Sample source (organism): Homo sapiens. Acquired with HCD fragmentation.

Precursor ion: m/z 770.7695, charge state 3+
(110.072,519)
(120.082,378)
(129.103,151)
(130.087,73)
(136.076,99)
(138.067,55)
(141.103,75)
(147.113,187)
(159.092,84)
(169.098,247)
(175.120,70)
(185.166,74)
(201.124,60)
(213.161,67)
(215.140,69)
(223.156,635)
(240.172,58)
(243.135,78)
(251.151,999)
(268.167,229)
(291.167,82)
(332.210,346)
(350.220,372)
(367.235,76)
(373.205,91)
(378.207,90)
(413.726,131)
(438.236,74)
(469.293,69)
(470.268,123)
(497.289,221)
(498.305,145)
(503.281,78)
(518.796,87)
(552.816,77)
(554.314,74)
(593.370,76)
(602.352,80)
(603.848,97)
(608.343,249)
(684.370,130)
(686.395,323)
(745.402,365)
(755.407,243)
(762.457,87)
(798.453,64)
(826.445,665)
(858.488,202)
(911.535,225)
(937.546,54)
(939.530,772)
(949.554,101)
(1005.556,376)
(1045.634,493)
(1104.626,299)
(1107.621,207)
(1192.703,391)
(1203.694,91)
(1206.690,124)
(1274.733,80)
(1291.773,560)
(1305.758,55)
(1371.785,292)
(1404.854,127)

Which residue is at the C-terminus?
Residue: lysine (K).

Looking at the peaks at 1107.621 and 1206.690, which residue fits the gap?
The gap comes to 99.069. The residue that fits is valine (V), residue mass 99.068.

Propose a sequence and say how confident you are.
RLLDGEAALPAVVFLHGLFGSK
Confidence: 99%
Close rivals: none

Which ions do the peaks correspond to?
110.072 (imm(H)) | 120.082 (imm(F)) | 129.103 (y1-H2O) | 130.087 (y1-NH3) | 141.103 (int PA-CO) | 147.113 (y1) | 169.098 (int PA) | 268.167 (int PAV) | 291.167 (y3) | 367.235 (int PAVV) | 373.205 (y7²⁺) | 378.207 (b7²⁺) | 413.726 (b8²⁺) | 438.236 (y4) | 470.268 (b9²⁺) | 498.305 (b4) | 503.281 (y9²⁺) | 518.796 (b10²⁺) | 552.816 (y10²⁺) | 554.314 (b11²⁺) | 602.352 (y11²⁺) | 603.848 (b12²⁺) | 608.343 (y6) | 684.370 (b6) | 686.395 (y13²⁺) | 745.402 (y7) | 755.407 (b7) | 798.453 (a8) | 826.445 (b8) | 858.488 (y8) | 911.535 (a9) | 939.530 (b9) | 1005.556 (y9) | 1104.626 (y10) | 1107.621 (b11) | 1203.694 (y11) | 1206.690 (b12) | 1274.733 (y12) | 1305.758 (b13) | 1371.785 (y13)
Another precursor seems to contribute: HLVFPLLEFLSVK (2+, m/z 771.46): 251.151 (b2) | 350.220 (b3) | 497.289 (b4) | 593.370 (y5) | 949.554 (b8) | 1045.634 (y9) | 1192.703 (y10) | 1291.773 (y11) | 1404.854 (y12)